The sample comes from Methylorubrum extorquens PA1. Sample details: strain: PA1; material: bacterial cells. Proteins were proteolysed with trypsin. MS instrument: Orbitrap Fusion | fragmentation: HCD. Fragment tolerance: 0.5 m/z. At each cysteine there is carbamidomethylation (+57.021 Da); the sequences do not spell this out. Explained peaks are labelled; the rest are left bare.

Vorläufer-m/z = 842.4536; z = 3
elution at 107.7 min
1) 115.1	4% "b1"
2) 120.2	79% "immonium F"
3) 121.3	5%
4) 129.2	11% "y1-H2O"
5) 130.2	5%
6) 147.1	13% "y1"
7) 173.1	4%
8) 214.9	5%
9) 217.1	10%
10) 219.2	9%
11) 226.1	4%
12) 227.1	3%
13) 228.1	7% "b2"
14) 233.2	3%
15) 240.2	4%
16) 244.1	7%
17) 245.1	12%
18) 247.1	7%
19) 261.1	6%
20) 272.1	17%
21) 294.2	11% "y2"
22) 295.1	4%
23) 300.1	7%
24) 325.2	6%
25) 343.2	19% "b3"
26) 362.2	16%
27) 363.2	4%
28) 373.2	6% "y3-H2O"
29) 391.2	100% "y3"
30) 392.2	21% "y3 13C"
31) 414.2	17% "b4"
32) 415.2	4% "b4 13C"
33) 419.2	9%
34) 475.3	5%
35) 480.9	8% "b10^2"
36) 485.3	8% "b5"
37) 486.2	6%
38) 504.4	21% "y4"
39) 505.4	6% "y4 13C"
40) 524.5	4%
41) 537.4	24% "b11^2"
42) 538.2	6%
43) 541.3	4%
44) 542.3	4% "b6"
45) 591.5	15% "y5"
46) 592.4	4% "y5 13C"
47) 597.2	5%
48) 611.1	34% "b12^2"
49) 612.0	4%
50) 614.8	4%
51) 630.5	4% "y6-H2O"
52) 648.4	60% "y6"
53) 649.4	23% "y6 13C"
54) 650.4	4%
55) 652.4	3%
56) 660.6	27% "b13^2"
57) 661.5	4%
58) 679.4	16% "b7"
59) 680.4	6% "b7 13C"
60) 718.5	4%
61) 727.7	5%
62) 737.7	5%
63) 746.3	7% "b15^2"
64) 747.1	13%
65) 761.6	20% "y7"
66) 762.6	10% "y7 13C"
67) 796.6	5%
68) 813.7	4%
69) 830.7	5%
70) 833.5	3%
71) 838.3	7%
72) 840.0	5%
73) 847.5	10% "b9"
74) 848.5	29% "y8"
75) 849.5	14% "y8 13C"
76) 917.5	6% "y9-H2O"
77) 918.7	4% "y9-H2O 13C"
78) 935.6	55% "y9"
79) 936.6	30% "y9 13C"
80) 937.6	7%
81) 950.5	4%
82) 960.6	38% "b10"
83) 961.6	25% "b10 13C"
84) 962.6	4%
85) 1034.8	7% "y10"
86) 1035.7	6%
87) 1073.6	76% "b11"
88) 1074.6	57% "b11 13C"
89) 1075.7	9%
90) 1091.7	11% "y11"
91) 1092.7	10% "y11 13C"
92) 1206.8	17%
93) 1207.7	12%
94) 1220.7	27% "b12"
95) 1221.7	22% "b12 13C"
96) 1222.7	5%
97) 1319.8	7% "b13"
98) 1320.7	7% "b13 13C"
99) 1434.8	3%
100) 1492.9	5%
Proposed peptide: [Carbamyl]-AIDAAGHPALLFVDGVSSIGSLPFK (confidence 80%)
Neutral mass: 2524.339 Da